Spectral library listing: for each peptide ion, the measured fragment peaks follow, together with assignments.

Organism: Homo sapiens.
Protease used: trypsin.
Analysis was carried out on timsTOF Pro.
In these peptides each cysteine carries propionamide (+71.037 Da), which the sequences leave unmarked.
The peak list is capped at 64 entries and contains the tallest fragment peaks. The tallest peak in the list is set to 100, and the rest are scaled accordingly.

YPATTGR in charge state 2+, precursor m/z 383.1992
(203.10, 3) int. TT
(212.10, 3)
(222.61, 3)
(232.14, 9) y2
(233.13, 5) a2
(243.11, 2) b2-18
(245.08, 5)
(249.15, 2)
(272.65, 2)
(289.17, 2)
(291.17, 2)
(292.67, 2) y6-18^2
(293.17, 3)
(298.14, 3)
(299.14, 2)
(301.67, 6) y6^2
(302.16, 3)
(303.15, 2)
(316.16, 4) y3-17
(321.15, 4)
(322.18, 3)
(331.14, 2)
(333.19, 6) y3
(338.18, 18)
(353.18, 3)
(374.21, 2)
(375.18, 2)
(389.20, 2)
(393.19, 2)
(398.22, 2)
(410.20, 2)
(416.23, 5) y4-18
(434.24, 53) y4
(440.24, 2)
(445.24, 2)
(451.27, 93)
(461.25, 9)
(487.26, 25) y5-18
(489.27, 3)
(505.27, 100) y5
(505.31, 5)
(507.28, 3)
(515.26, 6)
(523.25, 2)
(537.29, 4)
(540.36, 2)
(542.30, 3)
(549.32, 3)
(550.29, 3)
(559.30, 2)
(564.35, 30)
(570.33, 2)
(574.33, 2)
(577.31, 4)
(584.32, 2) y6-18
(585.29, 3)
(602.33, 67) y6
(610.24, 3)
(667.36, 14)
(706.41, 2)
(708.39, 2)
(723.41, 10)
(739.32, 2)
(779.37, 2)
Probability correct: 0.99